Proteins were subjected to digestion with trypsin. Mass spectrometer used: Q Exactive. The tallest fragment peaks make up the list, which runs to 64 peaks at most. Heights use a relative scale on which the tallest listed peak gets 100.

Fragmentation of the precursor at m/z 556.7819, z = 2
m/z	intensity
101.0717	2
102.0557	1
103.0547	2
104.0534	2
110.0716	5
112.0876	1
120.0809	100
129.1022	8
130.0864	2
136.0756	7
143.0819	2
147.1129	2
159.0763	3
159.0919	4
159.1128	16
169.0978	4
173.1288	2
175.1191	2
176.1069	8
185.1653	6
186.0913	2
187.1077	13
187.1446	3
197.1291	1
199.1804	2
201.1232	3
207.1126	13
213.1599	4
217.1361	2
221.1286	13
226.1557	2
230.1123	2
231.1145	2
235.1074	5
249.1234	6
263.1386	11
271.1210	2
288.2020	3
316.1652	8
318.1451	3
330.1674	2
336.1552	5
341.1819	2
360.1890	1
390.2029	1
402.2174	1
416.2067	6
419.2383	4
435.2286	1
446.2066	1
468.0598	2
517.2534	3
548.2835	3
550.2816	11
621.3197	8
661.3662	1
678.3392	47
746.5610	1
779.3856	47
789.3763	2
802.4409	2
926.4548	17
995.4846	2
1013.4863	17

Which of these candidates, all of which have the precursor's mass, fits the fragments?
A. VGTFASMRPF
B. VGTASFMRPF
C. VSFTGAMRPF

The answer is VSFTGAMRPF, option C. b and y ions that find a matching peak: 4 for A, 5 for B and 10 for C.

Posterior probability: 99%
Assignments: 120.0809 -> F immonium, 779.3856 -> y7+, 678.3392 -> y6+, 1013.4863 -> y9+, 926.4548 -> y8+, 159.1128 -> a2+, 187.1077 -> b2+, 207.1126 -> int(SF-CO), 221.1286 -> int(FT-CO), 550.2816 -> y4+, 263.1386 -> y2+, 316.1652 -> b3-H2O+, 621.3197 -> y5+, 416.2067 -> int(GAMR), 249.1234 -> int(FT), 235.1074 -> int(SF), 336.1552 -> int(SFT), 169.0978 -> b2-H2O+, 419.2383 -> y3+, 159.0763 -> int(TG), 318.1451 -> int(SFT-H2O), 231.1145 -> int(FT-H2O), 995.4846 -> y9-H2O+, 104.0534 -> M immonium, 230.1123 -> int(TGA), 402.2174 -> y3-NH3+, 112.0876 -> R-NH3 immonium, 435.2286 -> b4+